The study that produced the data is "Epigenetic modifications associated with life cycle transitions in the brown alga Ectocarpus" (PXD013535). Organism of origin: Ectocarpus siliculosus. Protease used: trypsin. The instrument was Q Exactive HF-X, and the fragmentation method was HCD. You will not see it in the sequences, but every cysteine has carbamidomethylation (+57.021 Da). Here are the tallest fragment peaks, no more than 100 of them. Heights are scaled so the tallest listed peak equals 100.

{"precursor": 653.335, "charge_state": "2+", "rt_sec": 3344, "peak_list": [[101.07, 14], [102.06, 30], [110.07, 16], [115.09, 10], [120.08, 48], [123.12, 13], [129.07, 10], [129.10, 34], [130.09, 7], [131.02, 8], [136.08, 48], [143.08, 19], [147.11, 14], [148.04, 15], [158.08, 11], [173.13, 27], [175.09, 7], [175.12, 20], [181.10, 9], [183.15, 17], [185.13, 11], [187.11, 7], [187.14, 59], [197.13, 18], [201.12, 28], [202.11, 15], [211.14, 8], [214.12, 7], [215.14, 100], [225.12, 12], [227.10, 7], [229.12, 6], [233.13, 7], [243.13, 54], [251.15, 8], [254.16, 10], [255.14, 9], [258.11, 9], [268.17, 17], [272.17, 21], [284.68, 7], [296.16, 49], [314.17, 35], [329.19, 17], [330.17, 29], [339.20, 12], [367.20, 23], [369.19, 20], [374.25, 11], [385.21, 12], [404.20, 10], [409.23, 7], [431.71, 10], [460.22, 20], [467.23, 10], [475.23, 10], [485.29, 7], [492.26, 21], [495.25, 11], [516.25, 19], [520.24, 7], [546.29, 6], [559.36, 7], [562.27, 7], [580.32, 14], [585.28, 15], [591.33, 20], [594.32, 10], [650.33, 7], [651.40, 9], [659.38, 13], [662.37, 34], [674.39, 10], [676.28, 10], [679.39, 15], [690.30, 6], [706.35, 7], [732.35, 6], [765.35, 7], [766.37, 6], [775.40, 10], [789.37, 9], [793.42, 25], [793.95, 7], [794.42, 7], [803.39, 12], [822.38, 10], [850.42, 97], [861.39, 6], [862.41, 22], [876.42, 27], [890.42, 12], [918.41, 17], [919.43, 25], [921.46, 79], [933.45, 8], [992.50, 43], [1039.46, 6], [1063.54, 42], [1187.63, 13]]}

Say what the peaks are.
175.12,y1 +R
272.17,y2 +P
329.19,y3 +G
492.26,y4 +Y
591.33,y5 +V
662.37,y6 +A
850.42,y8 +GM
921.46,y9 +A
992.50,y10 +A
1063.54,y11 +A
243.13,b2 +EL
314.17,b3 +A
385.21,b4 +A
254.16,y2-H2O
255.14,y2-NH3
475.23,y4-NH3
225.12,b2-H2O
296.16,b3-H2O
367.20,b4-H2O
495.25,b6-H2O
102.06,a1
215.14,a2
101.07,int. AG-CO
115.09,int. AA-CO
129.07,int. AG
143.08,int. AA
185.13,int. LA
214.12,int. AAA
136.08,Y immonium

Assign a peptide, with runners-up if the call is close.
ELAAAGMAVYGPR
Assignment confidence: confident, 99%

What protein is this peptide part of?
Sedoheptulose-bisphosphatase (SBP, D7FKR0), residues 198 to 210.

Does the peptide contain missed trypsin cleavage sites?
There are none.

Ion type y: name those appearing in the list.
y1, y2, y3, y4, y5, y6, y8, y9, y10 and y11.

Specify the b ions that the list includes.
b2, b3 and b4.